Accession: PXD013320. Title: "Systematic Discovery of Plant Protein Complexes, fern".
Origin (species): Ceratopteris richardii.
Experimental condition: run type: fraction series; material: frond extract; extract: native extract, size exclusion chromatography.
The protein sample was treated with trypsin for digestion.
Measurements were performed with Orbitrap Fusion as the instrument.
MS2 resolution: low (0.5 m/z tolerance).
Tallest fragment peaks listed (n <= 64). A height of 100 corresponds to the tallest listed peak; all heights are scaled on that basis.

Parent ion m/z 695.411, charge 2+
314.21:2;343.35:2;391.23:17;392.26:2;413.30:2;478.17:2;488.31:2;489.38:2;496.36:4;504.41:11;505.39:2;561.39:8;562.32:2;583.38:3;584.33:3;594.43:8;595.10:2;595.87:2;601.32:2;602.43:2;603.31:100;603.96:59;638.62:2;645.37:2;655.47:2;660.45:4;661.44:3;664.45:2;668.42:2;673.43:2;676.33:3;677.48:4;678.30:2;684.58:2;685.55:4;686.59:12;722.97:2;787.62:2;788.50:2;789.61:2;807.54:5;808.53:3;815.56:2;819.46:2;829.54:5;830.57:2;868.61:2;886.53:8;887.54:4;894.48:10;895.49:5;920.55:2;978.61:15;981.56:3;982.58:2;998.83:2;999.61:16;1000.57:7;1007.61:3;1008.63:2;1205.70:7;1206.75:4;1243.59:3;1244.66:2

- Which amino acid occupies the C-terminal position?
  Lysine [K].

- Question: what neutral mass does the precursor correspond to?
  Result 1388.807 Da; calc: (m/z − 1.00728) × 2.

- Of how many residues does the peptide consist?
  Number of residues: 13.

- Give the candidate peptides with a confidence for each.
  LAPTLSFVGLPFK (0.99)

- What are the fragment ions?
  391.23 is y3, 504.41 is y4, 561.39 is y5, 660.45 is y6, 807.54 is y7, 894.48 is y8, 1007.61 is y9, 1205.70 is y11, 603.31 is y11++, 496.36 is b5, 583.38 is b6, 829.54 is b8, 886.53 is b9, 999.61 is b10, 1243.59 is b12, 868.61 is b9-H2O, 981.56 is b10-H2O, 686.59 is p-H2O++, 392.26 is y3 13C, 505.39 is y4 13C, 562.32 is y5 13C, 808.53 is y7 13C, 830.57 is b8 13C, 887.54 is b9 13C, 895.49 is y8 13C, 982.58 is b10-H2O 13C, 1000.57 is b10 13C, 1008.63 is y9 13C, 1206.75 is y11 13C, 1244.66 is b12 13C